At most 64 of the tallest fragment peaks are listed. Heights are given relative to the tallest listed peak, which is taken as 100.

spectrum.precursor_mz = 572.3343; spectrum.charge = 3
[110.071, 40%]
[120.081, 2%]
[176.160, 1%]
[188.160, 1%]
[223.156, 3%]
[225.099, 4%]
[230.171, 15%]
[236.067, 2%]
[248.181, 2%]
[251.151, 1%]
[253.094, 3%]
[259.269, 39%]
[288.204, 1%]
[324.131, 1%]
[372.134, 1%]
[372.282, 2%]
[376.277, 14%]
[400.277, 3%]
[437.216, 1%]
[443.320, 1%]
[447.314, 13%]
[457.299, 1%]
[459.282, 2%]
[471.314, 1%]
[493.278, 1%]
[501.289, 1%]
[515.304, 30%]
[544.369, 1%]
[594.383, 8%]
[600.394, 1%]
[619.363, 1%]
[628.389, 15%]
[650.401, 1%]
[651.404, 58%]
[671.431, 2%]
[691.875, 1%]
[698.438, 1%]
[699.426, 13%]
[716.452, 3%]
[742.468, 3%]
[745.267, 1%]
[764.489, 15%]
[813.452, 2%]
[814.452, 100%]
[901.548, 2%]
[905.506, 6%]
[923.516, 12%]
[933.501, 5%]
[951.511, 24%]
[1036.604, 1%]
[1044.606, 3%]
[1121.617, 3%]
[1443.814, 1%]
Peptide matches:
  [TMT6plex]-GLDIADHIGFAK[TMT6plex] (confident)
Modifications: a TMT 6/10/11-plex tag on the N-terminus and a TMT 6/10/11-plex tag on K12
Theoretical neutral mass: 1713.9820 Da
Error: -0.5 ppm
Share of listed intensity explained: 83%
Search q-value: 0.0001
Protein's organism: Bacillus subtilis
Precursor neutral mass: 1713.981 Da
Stretches of unproven order: G1-L2
Fragment assignments:
[110.071, 40%] "imm H"
[120.081, 2%] "imm F"
[176.160, 1%] "none"
[188.160, 1%] "none"
[223.156, 3%] "int. HI-CO"
[225.099, 4%] "int. DH-CO"
[230.171, 15%] "intact tag"
[236.067, 2%] "none"
[248.181, 2%] "none"
[251.151, 1%] "int. HI"
[253.094, 3%] "int. DH"
[259.269, 39%] "none"
[288.204, 1%] "none"
[324.131, 1%] "int. ADH"
[372.134, 1%] "none"
[372.282, 2%] "a(2)"
[376.277, 14%] "y(1)"
[400.277, 3%] "b(2)"
[437.216, 1%] "int. IADH"
[443.320, 1%] "none"
[447.314, 13%] "y(2)"
[457.299, 1%] "none"
[459.282, 2%] "none"
[471.314, 1%] "none"
[493.278, 1%] "none"
[501.289, 1%] "none"
[515.304, 30%] "b(3)"
[544.369, 1%] "none"
[594.383, 8%] "y(3)"
[600.394, 1%] "a(4)"
[619.363, 1%] "none"
[628.389, 15%] "b(4)"
[650.401, 1%] "none"
[651.404, 58%] "y(4)"
[671.431, 2%] "a(5)"
[691.875, 1%] "none"
[698.438, 1%] "none"
[699.426, 13%] "b(5)"
[716.452, 3%] "none"
[742.468, 3%] "none"
[745.267, 1%] "none"
[764.489, 15%] "y(5)"
[813.452, 2%] "none"
[814.452, 100%] "b(6)"
[901.548, 2%] "y(6)"
[905.506, 6%] "none"
[923.516, 12%] "a(7)"
[933.501, 5%] "b(7)-H2O"
[951.511, 24%] "b(7)"
[1036.604, 1%] "none"
[1044.606, 3%] "none"
[1121.617, 3%] "b(9)"
[1443.814, 1%] "none"

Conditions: Derived from Bacillus subtilis PY79. Recorded for this sample: strain: PY79; material: mature spores; extract: high pH reversed-phase peptide fraction; fraction: 5. The proteins underwent trypsin digestion. Measurements were performed with Orbitrap Fusion as the instrument.